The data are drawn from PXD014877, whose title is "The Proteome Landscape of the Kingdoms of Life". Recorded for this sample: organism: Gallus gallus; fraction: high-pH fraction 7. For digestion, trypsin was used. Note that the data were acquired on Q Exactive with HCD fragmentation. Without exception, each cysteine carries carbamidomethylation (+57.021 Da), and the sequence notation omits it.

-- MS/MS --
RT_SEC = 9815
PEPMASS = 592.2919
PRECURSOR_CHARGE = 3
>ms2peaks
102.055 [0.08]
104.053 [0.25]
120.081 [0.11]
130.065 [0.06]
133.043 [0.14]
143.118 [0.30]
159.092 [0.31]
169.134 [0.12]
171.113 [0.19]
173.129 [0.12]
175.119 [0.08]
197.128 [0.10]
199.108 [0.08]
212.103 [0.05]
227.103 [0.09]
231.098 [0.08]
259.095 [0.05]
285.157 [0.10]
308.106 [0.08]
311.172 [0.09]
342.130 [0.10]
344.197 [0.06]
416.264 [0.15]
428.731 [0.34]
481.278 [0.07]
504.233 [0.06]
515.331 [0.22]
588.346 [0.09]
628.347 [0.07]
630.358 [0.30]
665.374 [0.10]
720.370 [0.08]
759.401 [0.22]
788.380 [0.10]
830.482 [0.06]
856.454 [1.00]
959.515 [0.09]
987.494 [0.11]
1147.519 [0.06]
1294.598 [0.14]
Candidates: {"AVNPVFCMPEDVLQR": 0.99}
Modifications: only the fixed ones | Formula: C77H123N21O23S2 | Precursor error: -0.2 ppm | Matched intensity: 81% | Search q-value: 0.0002 | Protein match: Geranylgeranyl transferase type-2 subunit beta (RABGGTB, F1P4E5) | Position in protein: 308-322 | Order not fixed by the main ion series: A1-V2, P4-V5, L13-Q14
Annotation:
- 102.06: imm. E
- 104.05: imm. M
- 120.08: imm. F
- 133.04: imm. C(cam)
- 143.12: a2
- 169.13: int(PV-CO)
- 171.11: b2
- 175.12: y1
- 197.13: int(PV)
- 199.11: int(PE-CO)
- 212.10: int(NP)
- 227.10: int(PE)
- 285.16: b3
- 308.11: int(FC)
- 311.17: int(VNP)
- 342.13: int(PED)
- 344.20: int(PVF)
- 416.26: y3
- 428.73: y7++
- 481.28: b5
- 515.33: y4
- 628.35: b6
- 630.36: y5
- 759.40: y6
- 788.38: b7
- 856.45: y7
- 987.49: y8
- 1147.52: y9
- 1294.60: y10